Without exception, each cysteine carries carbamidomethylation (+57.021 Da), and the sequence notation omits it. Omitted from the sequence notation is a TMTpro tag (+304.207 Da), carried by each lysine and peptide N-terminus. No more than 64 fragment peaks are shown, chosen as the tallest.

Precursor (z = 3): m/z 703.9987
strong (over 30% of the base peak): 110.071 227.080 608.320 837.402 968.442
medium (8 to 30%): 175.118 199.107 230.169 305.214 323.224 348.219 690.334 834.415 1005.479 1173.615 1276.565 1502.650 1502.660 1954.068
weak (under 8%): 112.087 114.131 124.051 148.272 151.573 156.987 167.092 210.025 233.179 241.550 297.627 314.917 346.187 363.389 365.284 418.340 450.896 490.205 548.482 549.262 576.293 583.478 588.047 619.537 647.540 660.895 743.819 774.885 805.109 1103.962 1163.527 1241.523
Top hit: STDPENGHMFNCIQR
Assignment confidence: 99%
Other candidates: nothing close
Modified residues: only the fixed ones
Molecular formula: C81[13C]7H137N25[15N]2O29S2
Monoisotopic mass: 2108.9692 Da
Error: +2.4 ppm
Intensity explained: 59%
Bond coverage: 8 of 14
From protein: Microsomal glutathione S-transferase 3 (Mgst3, D4ADS4)
Location: 114-128
Termini: one end was not made by the enzyme
Marked peaks:
110.071: imm. H
112.087: imm. R-NH3
175.118: y1
305.214: cleaved tag
576.293: y4
608.320: b3
690.334: y5
834.415: b5
837.402: y6
968.442: y7
1005.479: b7
1276.565: y10
1502.660: y12

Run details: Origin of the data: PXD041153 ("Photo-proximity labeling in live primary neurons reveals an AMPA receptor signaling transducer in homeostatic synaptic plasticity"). Taxon: Rattus norvegicus. Photo-proximity labeling with antibody-conjugated flavin photocatalysts was used in live primary rat neurons to biotinylate and recover proteins near the GluA1 subunit of AMPA receptors. Enriched proteins were quantified by TMT multiplexed proteomics to find interactors, leading to a calcium sensor involved in homeostatic plasticity. Recorded for this sample: material: primary neurons. Proteins were digested with trypsin. The peptides were measured on Orbitrap Exploris 480. Fragment m/z values are singly charged equivalents where a charge could be assigned, and as recorded otherwise.